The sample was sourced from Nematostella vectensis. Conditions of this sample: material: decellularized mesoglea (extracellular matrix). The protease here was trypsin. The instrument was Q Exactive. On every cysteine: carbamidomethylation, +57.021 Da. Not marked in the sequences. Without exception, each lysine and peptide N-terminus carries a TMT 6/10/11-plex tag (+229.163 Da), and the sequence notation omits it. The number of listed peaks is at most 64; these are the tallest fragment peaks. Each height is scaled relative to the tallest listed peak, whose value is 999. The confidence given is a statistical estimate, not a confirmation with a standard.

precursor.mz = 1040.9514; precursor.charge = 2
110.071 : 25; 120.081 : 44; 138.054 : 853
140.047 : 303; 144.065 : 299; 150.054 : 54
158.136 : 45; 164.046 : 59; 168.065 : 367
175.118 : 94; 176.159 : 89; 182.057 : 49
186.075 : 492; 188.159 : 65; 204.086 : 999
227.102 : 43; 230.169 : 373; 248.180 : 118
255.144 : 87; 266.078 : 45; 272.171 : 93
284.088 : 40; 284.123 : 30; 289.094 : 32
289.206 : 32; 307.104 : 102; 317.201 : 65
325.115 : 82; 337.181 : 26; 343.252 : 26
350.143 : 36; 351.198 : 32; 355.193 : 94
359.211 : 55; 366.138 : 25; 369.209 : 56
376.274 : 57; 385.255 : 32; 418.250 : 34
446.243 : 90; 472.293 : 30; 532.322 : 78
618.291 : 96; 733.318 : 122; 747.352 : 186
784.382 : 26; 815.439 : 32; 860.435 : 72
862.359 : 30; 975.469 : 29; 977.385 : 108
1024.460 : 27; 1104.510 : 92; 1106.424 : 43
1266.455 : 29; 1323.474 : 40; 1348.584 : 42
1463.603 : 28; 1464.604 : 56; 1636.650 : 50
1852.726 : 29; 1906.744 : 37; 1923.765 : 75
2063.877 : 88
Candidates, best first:
1) SEGDDEDECGPEFLPR (near certain)
Formula: C83[13C]4H130N21[15N]O35S
Calculated monoisotopic mass: 2079.8894 Da
Matched intensity: 24%
Bonds covered: 13 of 15
Protein's organism: Nematostella vectensis
Order taken from the database: G3-D4, P11-E12
Annotated peaks: 230.169 -> intact tag, 733.318 -> b5, 977.385 -> b7, 618.291 -> b4, 175.118 -> y1, 272.171 -> y2, 1104.510 -> y9, 446.243 -> b2, 255.144 -> y2-NH3, 532.322 -> y4, 317.201 -> b1, 120.081 -> immonium F, 1106.424 -> b8, 1348.584 -> y11, 1323.474 -> b10, 418.250 -> a2, 815.439 -> y7, 385.255 -> y3, 289.206 -> a1, 862.359 -> b6, 1266.455 -> b9, 975.469 -> y8, 1463.603 -> y12